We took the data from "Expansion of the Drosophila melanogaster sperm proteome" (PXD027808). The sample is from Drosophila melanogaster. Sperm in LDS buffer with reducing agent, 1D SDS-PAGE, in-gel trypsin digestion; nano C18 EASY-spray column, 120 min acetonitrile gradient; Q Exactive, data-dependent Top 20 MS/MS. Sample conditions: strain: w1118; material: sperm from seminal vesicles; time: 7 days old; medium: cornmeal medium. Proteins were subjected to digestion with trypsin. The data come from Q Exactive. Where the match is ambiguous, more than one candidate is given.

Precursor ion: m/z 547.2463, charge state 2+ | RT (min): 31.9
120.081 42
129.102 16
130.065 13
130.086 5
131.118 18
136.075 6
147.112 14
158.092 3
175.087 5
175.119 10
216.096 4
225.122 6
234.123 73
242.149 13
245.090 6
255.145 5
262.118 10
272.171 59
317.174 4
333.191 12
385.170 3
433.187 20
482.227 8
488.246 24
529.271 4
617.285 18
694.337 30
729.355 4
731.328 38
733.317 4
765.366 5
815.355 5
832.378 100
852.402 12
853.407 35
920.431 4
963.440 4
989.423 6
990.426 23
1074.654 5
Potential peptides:
  NFTNESEPR (confidence 99%)
Formula: C45H68N14O18; Monoisotopic mass: 1092.4836 Da; Mass error: -5.1 ppm; Share of listed intensity explained: 59%; Backbone bonds with an ion: 6 of 8; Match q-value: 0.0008; Precursor neutral mass: 1092.478 Da; Order taken from the database: N1-F2, S6-E7
Annotation:
imm. F	120.081
y(1)-NH3	158.092
y(1)	175.119
TN internal	216.096
a(2)	234.123
b(2)-NH3	245.090
y(2)-NH3	255.145
b(2)	262.118
y(2)	272.171
y(4)	488.246
y(5)	617.285
y(6)	731.328
y(7)-NH3	815.355
y(7)	832.378